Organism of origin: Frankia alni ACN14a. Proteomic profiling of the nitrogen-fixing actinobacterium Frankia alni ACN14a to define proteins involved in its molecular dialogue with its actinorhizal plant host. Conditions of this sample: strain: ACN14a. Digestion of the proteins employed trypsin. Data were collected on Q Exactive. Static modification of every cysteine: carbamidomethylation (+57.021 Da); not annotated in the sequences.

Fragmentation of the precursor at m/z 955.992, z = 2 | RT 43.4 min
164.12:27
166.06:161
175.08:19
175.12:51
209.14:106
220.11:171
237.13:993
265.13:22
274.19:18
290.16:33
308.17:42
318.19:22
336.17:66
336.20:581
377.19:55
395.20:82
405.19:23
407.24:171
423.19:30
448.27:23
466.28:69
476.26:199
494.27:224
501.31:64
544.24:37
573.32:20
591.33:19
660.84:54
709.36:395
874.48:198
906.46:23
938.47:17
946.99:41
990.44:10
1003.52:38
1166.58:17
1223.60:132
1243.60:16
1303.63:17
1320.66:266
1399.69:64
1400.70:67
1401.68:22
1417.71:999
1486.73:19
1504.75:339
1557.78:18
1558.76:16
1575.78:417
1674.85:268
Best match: VHVASPPGYEPFEQVVR - 99%
Modifications: none
Monoisotopic mass: 1909.9686 Da
Intensity explained: 90%
Cleavages seen: 13 of 16
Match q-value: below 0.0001
Species: Frankia alni
Neutral mass: 1909.969 Da
Order not fixed by the main ion series: P11-E13, Q14-V15
Peak annotations: 175.12 [y1]; 209.14 [a2]; 237.13 [b2]; 274.19 [y2]; 308.17 [int HVA]; 318.19 [b3-H2O]; 336.20 [b3]; 395.20 [int HVAS]; 407.24 [b4]; 466.28 [a5]; 476.26 [b5-H2O]; 494.27 [b5]; 501.31 [y4]; 544.24 [int PPGYE]; 573.32 [b6-H2O]; 591.33 [b6]; 660.84 [y11++]; 709.36 [y12++]; 874.48 [y7]; 906.46 [y16++]; 946.99 [precursor-H2O++]; 1003.52 [y8]; 1166.58 [y9]; 1223.60 [y10]; 1303.63 [y11-NH3]; 1320.66 [y11]; 1399.69 [y12-H2O]; 1400.70 [y12-H2O isotope]; 1417.71 [y12]; 1486.73 [y13-H2O]; 1504.75 [y13]; 1557.78 [y14-H2O]; 1558.76 [y14-NH3]; 1575.78 [y14]; 1674.85 [y15]